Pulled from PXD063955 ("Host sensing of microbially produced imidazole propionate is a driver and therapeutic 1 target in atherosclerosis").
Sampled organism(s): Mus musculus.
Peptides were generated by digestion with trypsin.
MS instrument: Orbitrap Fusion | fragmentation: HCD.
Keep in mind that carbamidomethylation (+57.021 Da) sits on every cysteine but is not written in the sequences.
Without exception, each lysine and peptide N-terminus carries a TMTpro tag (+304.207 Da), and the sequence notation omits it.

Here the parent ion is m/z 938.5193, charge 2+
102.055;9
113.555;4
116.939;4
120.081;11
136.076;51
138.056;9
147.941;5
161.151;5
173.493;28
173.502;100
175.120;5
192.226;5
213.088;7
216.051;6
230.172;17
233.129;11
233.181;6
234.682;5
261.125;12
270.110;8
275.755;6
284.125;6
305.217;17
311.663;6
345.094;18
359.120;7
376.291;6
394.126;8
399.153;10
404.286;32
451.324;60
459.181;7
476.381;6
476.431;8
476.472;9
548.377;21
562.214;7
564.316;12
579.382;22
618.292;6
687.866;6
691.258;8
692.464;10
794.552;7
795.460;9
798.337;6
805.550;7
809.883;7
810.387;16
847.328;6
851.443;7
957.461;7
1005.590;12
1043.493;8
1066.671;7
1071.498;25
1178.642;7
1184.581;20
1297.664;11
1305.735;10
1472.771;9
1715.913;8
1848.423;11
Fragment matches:
451.324: y1 +K
579.382: y2 +Q
692.464: y3 +I
805.550: y4 +I
1066.671: y6 +FN
1472.771: y9 +CMD
404.286: b1 +V
564.316: b2 +C
810.387: b4 +MD
957.461: b5 +F
1071.498: b6 +N
1184.581: b7 +I
1297.664: b8 +I
376.291: a1
120.081: imm. F
305.217: tag ion
First choice: VCMDFNIIQK [secure, 99%]
Monoisotopic mass: 1875.0244 Da
Mass error: -0.2 ppm
Explained intensity: 34%
Cleavages seen: 8 of 9
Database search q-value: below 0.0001
Species: Mus musculus
Observed mass: 1875.024 Da
Order not fixed by the main ion series: M3-D4